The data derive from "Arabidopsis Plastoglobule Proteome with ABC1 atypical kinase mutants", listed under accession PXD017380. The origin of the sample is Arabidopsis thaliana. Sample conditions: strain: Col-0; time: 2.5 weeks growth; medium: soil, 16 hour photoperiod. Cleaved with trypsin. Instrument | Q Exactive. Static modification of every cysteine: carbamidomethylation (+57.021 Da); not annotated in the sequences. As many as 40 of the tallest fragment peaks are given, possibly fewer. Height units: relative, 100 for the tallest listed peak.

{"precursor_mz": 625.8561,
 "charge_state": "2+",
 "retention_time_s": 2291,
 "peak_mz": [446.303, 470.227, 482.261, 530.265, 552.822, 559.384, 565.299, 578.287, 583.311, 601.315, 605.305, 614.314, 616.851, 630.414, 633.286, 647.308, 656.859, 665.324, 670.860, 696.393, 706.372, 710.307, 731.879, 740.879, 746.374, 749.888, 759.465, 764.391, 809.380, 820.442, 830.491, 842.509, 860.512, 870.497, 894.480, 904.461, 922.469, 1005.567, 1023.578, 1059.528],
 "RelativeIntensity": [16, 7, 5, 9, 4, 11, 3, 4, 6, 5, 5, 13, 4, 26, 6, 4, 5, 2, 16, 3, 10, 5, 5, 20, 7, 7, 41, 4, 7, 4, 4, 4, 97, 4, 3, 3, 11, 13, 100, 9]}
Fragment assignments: 1023.578 -> y9, 860.512 -> y8, 759.465 -> y7, 446.303 -> y4, 1005.567 -> y9-18, 559.384 -> y5, 552.822 -> y10-18^2+, 842.509 -> y8-18, 616.851 -> p-18^2+
Rank 1: AGVYTEALSVLK
How sure: firm, 99%
Formula: C57H95N13O18
Precursor error: +4.7 ppm
Share of listed intensity explained: 57%
Bond coverage: 5 of 11
Residues the ladder does not order: A1-V3, E6-A7, S9-K12